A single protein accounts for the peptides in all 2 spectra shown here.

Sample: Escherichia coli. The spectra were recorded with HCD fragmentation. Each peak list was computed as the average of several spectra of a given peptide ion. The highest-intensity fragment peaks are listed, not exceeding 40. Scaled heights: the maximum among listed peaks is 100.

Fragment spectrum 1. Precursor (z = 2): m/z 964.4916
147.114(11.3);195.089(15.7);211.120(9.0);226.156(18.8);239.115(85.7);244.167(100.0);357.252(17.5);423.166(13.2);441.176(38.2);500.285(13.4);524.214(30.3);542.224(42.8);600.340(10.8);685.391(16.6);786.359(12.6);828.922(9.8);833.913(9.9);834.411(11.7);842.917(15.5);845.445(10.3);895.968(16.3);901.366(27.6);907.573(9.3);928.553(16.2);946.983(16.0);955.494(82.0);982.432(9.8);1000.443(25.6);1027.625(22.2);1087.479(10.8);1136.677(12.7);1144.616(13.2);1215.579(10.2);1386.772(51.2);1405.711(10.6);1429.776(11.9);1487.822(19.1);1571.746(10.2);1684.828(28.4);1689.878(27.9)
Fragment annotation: 147.114 = y(1) | 244.167 = y(2) | 357.252 = y(3) | 600.340 = y(5) | 928.553 = y(8) | 1027.625 = y(9) | 1386.772 = y(12) | 1487.822 = y(13) | 1689.878 = y(15) | 845.445 = y(15)++ | 895.968 = y(16)++ | 239.115 = b(2) | 441.176 = b(4) | 542.224 = b(5) | 1000.443 = b(9) | 1087.479 = b(10) | 1215.579 = b(11) | 1571.746 = b(14) | 1684.828 = b(15) | 842.917 = b(15)++ | 226.156 = y(2)-H2O | 423.166 = b(4)-H2O | 524.214 = b(5)-H2O | 982.432 = b(9)-H2O | 833.913 = b(15)-H2O++ | 834.411 = b(15)-NH3++ | 211.120 = a(2) | 955.494 = precursor-H2O++
Putative IDs:
1. HTSDTPFDVSKLNELPK 0.99

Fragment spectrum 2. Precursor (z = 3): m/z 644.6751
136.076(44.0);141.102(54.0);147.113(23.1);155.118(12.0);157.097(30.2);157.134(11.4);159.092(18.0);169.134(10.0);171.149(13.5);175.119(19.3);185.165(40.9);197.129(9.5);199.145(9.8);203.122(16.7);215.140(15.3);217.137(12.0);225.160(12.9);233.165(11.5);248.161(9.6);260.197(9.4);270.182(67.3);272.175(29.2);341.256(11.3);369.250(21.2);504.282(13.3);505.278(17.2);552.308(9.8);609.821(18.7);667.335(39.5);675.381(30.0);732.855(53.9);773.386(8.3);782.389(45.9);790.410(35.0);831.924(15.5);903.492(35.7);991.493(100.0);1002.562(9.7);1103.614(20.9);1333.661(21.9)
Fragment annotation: 147.113 = y(1) | 248.161 = y(2) | 675.381 = y(6) | 790.410 = y(7) | 903.492 = y(8) | 1002.562 = y(9) | 1103.614 = y(10) | 552.308 = y(10)++ | 609.821 = y(11)++ | 1333.661 = y(12) | 667.335 = y(12)++ | 732.855 = y(13)++ | 782.389 = y(14)++ | 831.924 = y(15)++ | 157.097 = b(2) | 270.182 = b(3) | 369.250 = b(4) | 773.386 = y(7)-NH3 | 341.256 = a(4) | 171.149 = internal VV-CO | 199.145 = internal VV
Putative IDs:
1. GVLVVMN(+0.98)DTVLDGRDVTK 0.99

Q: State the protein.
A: L-asparaginase 2 (ansB, P00805).

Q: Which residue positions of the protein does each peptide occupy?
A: GVLVVMNDTVLDGRDVTK (167-184), HTSDTPFDVSKLNELPK (219-235).

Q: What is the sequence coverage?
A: 10% coverage, from 35 of 348 residues.